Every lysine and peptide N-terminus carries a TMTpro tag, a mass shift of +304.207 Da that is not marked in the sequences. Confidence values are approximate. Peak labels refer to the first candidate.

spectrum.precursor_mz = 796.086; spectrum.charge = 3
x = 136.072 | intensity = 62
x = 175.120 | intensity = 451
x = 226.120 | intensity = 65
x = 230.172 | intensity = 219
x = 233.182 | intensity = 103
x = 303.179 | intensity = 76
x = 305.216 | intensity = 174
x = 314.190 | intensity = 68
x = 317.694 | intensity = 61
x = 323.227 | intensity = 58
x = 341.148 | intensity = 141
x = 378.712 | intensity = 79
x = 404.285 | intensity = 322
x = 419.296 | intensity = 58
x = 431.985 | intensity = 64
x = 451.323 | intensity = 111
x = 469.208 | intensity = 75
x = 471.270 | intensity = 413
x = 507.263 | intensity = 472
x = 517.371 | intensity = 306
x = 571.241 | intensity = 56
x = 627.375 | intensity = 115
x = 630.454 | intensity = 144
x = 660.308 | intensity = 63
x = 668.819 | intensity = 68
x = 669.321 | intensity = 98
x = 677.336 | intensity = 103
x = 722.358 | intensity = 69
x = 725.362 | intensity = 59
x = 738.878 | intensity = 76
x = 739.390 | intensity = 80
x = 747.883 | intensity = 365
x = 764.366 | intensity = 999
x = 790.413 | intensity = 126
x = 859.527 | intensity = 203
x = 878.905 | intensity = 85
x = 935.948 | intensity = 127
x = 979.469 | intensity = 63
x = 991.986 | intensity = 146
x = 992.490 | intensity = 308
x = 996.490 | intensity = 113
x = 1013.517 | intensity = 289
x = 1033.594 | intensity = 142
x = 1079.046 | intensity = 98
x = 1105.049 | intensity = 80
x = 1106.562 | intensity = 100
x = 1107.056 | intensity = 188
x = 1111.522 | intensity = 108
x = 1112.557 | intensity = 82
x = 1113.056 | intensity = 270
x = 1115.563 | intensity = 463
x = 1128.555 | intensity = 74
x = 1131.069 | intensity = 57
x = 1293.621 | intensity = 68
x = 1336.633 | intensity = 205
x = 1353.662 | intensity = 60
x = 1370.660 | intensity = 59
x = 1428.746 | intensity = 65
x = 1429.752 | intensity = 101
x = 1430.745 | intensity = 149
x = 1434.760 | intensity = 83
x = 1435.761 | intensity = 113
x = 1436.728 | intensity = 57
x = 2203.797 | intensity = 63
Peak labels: 764.366 y13++, 507.263 y8++, 175.120 y1, 471.270 y4, 404.285 b1, 992.490 y17++ isotope, 517.371 b2, 1013.517 y8, 1336.633 y11-NH3, 859.527 b5, 1107.056 b17++ isotope, 305.216 tag ion, 991.986 y17++, 630.454 b3, 1033.594 b7, 341.148 int. PQD, 790.413 prec-NH3+++, 627.375 y5, 996.490 y8-NH3, 1111.522 y9-NH3, 677.336 y11++, 1106.562 b17++, 669.321 y11-NH3++ isotope, 878.905 y15++, 739.390 y6-NH3, 378.712 y6++, 303.179 y2, 469.208 int. PQDQ, 1128.555 y9, 314.190 y5++, 668.819 y11-NH3++, 226.120 int. PQ, 1353.662 y11
Top candidate: VILNDSSPQDQEERPAQR
Est. probability: 0.99
PTMs: only the fixed ones
Elemental formula: C93[13C]7H165N29[15N]2O36
Intensity explained: 65%
Cleavages seen: 12 of 17
Taxon: Mus musculus
Neutral mass: 2385.236 Da
Order taken from the database: N4-D5, P8-Q9, Q11-E12, P15-A16

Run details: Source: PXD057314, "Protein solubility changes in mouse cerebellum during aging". The sample material stems from Mus musculus. The sample: run type: fraction series; material: cerebellum; fraction: 54. Peptides were produced with trypsin as the protease. Instrument and fragmentation method: Orbitrap Exploris 480, HCD.